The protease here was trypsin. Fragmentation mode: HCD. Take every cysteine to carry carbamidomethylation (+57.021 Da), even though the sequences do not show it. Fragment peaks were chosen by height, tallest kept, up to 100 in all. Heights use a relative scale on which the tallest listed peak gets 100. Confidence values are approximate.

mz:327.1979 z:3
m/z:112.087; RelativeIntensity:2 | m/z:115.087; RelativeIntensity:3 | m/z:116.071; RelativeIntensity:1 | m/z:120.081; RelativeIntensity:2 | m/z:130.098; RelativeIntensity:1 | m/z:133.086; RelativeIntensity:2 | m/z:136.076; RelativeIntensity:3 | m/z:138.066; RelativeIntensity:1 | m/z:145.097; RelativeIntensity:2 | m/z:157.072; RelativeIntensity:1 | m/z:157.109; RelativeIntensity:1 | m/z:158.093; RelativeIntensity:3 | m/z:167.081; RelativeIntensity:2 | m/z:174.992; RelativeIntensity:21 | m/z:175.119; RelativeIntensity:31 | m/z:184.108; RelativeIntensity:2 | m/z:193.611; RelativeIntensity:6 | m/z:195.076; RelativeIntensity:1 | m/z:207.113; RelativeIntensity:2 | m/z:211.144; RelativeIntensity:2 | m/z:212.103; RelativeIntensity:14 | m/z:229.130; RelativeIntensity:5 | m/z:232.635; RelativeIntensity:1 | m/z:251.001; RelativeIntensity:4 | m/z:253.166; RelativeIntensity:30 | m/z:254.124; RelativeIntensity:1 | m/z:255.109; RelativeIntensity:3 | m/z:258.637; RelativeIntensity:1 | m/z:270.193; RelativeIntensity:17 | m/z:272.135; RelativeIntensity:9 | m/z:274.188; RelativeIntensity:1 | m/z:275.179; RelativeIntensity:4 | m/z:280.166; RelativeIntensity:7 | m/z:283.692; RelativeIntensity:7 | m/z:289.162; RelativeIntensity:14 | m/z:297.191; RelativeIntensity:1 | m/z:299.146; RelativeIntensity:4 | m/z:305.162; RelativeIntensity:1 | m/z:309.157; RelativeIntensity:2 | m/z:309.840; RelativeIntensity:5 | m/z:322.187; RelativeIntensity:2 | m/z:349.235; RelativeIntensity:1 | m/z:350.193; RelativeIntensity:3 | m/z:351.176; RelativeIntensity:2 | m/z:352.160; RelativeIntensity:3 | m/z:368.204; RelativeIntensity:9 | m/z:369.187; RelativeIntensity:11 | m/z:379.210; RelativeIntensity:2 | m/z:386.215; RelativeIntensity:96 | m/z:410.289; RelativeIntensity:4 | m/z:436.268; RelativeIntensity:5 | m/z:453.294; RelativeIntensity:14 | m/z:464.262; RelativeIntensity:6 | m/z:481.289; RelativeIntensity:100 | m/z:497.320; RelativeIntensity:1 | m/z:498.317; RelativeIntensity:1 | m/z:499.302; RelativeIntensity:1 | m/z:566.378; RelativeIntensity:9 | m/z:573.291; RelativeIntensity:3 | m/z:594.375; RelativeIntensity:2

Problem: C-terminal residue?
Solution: R = arginine.

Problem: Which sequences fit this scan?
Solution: LRPNIPNR
Confidence in the match: 0.99

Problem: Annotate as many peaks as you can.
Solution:
175.119  y1
289.162  y2
386.215  y3
193.611  y3 2+
499.302  y4
270.193  b2
481.289  b4
594.375  b5
157.109  y1-H2O
158.093  y1-NH3
272.135  y2-NH3
368.204  y3-H2O
369.187  y3-NH3
253.166  b2-NH3
349.235  b3-H2O
464.262  b4-NH3
232.635  b4-NH3 2+
453.294  a4
566.378  a5
184.108  internal-PN-CO
211.144  internal-IP
212.103  internal-PN
112.087  imm R-NH3

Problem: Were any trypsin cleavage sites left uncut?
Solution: No missed cleavages.